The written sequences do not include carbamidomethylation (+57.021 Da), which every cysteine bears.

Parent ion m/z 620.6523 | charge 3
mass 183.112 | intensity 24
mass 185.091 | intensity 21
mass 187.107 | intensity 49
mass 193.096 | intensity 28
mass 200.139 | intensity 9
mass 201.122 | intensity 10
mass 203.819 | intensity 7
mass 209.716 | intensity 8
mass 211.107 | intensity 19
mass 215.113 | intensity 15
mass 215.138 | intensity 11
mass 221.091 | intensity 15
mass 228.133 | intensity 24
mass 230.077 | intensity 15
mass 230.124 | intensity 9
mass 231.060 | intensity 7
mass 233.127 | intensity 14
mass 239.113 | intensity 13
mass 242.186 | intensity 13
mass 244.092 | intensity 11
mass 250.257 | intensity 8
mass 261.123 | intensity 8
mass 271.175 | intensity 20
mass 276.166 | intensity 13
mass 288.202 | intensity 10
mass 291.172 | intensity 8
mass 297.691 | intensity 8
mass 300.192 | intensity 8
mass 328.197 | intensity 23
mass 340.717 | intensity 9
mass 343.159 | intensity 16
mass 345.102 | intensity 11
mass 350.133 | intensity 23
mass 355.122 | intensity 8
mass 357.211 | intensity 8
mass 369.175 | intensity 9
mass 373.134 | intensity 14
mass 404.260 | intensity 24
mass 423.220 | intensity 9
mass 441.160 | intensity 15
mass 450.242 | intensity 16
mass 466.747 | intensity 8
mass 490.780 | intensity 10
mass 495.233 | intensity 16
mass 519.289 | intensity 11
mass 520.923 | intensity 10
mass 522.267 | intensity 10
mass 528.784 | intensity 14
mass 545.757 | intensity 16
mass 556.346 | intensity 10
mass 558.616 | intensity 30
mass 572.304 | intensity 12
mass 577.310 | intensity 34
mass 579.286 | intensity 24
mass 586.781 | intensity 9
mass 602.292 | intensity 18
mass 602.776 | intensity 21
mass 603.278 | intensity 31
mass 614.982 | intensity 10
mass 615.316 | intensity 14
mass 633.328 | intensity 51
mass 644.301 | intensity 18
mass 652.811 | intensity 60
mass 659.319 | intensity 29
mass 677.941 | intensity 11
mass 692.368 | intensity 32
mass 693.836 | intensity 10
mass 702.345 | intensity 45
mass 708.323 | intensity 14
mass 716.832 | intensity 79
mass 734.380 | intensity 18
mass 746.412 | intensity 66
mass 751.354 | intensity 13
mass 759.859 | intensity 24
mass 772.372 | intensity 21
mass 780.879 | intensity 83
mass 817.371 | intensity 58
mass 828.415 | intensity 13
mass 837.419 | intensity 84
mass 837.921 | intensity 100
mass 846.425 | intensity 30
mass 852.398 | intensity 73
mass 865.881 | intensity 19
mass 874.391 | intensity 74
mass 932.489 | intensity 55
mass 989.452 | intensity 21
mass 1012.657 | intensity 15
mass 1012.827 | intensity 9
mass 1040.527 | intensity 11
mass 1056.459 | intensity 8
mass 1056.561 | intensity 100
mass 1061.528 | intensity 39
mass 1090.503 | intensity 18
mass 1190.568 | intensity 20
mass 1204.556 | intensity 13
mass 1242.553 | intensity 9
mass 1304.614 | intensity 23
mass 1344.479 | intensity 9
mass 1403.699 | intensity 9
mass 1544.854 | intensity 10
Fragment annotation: 187.11 = b2, 300.19 = b3, 357.21 = LKD internal, 450.24 = y3, 495.23 = y7++, 520.92 = y12+++, 545.76 = y8++, 558.62 = y13+++, 579.29 = y4, 602.78 = y9++, 603.28 = y9++ M+1, 659.32 = y10++, 692.37 = y5, 708.32 = y11-NH3++, 716.83 = y11++, 772.37 = y12-NH3++, 780.88 = y12++, 828.42 = y13-H2O++, 837.42 = y13++, 837.92 = y13++ M+1, 852.40 = y6, 989.45 = y7, 1090.50 = y8, 1204.56 = y9
First choice: SVLKDINTHCLEQFR
Probability correct: 99%
Next best: -
PTMs: only the fixed ones
Monoisotopic mass: 1858.9360 Da
Matched intensity: 35%
Cleavages seen: 11 of 14
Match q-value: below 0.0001
Protein match: NADH-ubiquinone oxidoreductase (CTHT_0010950, G0S0R3)
Protein's organism: Chaetomium thermophilum
Observed mass: 1858.935 Da
Looks chimeric with: LNDDVNEEWINDKTR, 3+, precursor 620.96. Ions: 228.13 = b2, 276.17 = y2, 343.16 = b3, 404.26 = y3, 519.29 = y4, 633.33 = y5, 746.41 = y6, 932.49 = y7, 1061.53 = y8, 1190.57 = y9, 1304.61 = y10

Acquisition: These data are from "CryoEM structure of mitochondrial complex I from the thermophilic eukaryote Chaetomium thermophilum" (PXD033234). Species: Thermochaetoides thermophila. Sample conditions: material: purified mitochondrial complex I. Digestion protease: trypsin. MS instrument: Orbitrap Fusion Lumos | fragmentation: HCD.